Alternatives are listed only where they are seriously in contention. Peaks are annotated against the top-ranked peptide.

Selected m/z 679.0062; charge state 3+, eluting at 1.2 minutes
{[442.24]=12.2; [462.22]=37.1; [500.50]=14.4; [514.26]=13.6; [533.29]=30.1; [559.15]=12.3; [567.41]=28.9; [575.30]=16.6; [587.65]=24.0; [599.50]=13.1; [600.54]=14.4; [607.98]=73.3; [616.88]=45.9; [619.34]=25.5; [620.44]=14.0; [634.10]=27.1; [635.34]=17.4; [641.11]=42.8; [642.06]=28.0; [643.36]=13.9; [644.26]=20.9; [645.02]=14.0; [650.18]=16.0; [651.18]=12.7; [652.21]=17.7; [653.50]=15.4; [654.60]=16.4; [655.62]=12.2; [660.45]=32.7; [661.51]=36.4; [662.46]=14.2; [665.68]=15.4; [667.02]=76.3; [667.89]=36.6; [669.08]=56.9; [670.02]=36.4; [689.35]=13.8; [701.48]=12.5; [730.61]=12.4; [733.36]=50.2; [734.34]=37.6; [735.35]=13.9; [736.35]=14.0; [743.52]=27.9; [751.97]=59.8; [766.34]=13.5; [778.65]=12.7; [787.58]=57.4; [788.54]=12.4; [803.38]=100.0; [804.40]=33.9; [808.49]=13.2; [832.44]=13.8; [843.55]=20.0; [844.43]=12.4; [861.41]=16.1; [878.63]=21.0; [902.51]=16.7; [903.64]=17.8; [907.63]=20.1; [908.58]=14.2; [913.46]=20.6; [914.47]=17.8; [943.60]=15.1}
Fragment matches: 462.22 = y4; 575.30 = y5; 689.35 = y6; 803.38 = y7; 902.51 = y8; 644.26 = y12^2; 701.48 = y13^2; 751.97 = y14^2; 808.49 = y15^2; 533.29 = b5; 861.41 = b8; 567.41 = b11^2; 616.88 = b12^2; 787.58 = b15^2; 607.98 = b12-18^2; 804.40 = y7 isotope
Plausible peptides: {"FNSAITNLGNTVNNLSEAR": "very strong"}
PTMs: none
Elemental formula: C85H139N27O31
Precursor mass error: -8.0 ppm
Intensity explained: 35%
Bonds covered: 10 of 18
Measured neutral mass: 2033.997 Da

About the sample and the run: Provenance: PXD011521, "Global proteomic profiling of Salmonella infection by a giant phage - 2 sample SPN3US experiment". Digestion enzyme: trypsin. Spectra were acquired on LTQ Orbitrap Velos. Fragment m/z values are accurate only to about 0.5.